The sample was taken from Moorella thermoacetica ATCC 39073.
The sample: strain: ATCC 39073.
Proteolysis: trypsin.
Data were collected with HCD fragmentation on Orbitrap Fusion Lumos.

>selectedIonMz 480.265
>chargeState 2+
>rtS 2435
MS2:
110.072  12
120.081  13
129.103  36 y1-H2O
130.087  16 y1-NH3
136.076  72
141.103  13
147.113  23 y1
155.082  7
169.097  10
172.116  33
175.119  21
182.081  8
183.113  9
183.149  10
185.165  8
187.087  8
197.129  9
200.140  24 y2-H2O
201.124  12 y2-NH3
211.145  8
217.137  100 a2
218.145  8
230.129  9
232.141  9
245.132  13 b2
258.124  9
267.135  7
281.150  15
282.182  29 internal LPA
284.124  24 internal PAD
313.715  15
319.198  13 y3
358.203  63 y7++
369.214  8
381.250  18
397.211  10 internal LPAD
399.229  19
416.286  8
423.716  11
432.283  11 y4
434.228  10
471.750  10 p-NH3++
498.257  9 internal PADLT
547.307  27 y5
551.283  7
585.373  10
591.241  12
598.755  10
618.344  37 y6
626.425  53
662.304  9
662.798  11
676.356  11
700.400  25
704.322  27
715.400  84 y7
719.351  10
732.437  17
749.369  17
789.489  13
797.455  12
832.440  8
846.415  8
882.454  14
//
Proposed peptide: MLPADLTAK
Reliability: near certain, 99%
Theoretical neutral mass: 958.5158 Da
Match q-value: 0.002
Order taken from the database: M1-L2, T7-A8